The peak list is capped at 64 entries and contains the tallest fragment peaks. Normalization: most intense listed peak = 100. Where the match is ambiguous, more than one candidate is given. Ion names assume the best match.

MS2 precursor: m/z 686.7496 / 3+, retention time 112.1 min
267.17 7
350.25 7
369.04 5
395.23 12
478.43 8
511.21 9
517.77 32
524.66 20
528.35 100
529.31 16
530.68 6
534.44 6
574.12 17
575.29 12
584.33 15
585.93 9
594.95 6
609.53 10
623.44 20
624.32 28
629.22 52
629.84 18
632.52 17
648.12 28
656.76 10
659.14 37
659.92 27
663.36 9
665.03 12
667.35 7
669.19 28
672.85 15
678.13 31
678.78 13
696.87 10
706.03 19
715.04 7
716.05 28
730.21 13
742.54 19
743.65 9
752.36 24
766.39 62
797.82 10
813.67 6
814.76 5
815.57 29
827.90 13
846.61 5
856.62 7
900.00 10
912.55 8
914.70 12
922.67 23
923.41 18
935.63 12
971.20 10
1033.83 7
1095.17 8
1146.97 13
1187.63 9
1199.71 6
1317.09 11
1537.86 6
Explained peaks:
y5+	528.35
y6+ +T	629.22
y7+ +L	742.54
y8+ +A	813.67
y9+ +V	912.55
b4+	395.23
b10+	1033.83
b10++	517.77
b11++ +L	574.12
b12++ +V	623.44
b13++ +A	659.14
b15++ +LT	766.39
y5-NH3+	511.21
y18-H2O++	922.67
y19-H2O++	971.20
y5+ isotope	529.31
y7+ isotope	743.65
Match: VPPTALLVELLVALTPQAGR, 90%
Chemical formula: C95H164N24O26; Matched intensity: 41%; Backbone bonds with an ion: 7 of 19; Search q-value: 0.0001; From protein: Uncharacterized protein (Tb08.5H5.930, Q57UG8); Protein positions: 1065-1084; Species: Trypanosoma brucei; Order not fixed by the main ion series: V1-T4, A5-L10, P16-R20

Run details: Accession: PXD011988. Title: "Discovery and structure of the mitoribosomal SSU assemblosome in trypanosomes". The origin of the sample is Trypanosoma brucei brucei TREU927. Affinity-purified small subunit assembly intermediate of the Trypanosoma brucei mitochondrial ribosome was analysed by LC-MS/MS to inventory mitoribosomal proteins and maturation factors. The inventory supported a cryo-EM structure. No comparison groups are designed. Sample conditions: strain: TREU927; material: affinity-purified mitoribosomal small subunit assembly intermediate. The protein sample was treated with trypsin for digestion. What were the spectra measured on? LTQ Orbitrap Elite. The fragment scans are low resolution (about ±0.5 m/z).